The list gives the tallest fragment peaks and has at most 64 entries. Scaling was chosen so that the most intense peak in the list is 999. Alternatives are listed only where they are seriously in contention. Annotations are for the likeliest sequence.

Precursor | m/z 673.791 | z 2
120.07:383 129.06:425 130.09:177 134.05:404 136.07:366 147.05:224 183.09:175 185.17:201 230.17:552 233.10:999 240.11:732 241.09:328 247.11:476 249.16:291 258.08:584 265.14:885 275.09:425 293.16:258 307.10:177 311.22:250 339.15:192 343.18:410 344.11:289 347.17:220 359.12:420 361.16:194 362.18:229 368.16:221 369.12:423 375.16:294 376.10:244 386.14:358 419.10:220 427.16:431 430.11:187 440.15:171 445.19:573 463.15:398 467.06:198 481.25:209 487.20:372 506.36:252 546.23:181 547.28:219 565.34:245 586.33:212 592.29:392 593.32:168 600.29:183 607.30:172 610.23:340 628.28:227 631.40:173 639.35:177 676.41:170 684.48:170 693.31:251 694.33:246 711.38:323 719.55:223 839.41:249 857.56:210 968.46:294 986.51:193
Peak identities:
m/z 233.10: y2
m/z 265.14: a2
m/z 275.09: b2-18
m/z 134.05: y1
m/z 463.15: b4-18
m/z 120.07: imm F
m/z 136.07: imm Y
m/z 610.23: b5-18
m/z 968.46: b8-18
m/z 293.16: b2
m/z 839.41: b7-18
m/z 362.18: b3-18
m/z 628.28: b5
m/z 719.55: y6
m/z 857.56: b7
m/z 481.25: b4
m/z 361.16: y3
m/z 986.51: b8
m/z 600.29: y5-18 or a5
First choice: EYSTFTQEQVD
ID confidence: almost certain, 99%
Calculated mass: 1345.5674 Da; Share of listed intensity explained: 34%; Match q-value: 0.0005; Protein: Aldehyde-alcohol dehydrogenase (Ccel_3198, B8I0G2); Location: 27-37; Neutral mass: 1345.567 Da; Cleavage: one end was not made by the enzyme; Residues the ladder does not order: E1-Y2, S3-T4, T6-Q7

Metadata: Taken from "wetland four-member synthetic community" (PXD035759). Cell pellets lysed in SDS/DTT buffer at 60 °C, TCA/acetone precipitation, filter-aided sample preparation with Trypsin/LysC digestion; 2D-LC-MS/MS, label-free, on an Orbitrap instrument. For digestion, trypsin was used. Mass spectrometer LTQ Orbitrap Elite, fragmentation HCD. Fragment m/z values are accurate only to about 0.5.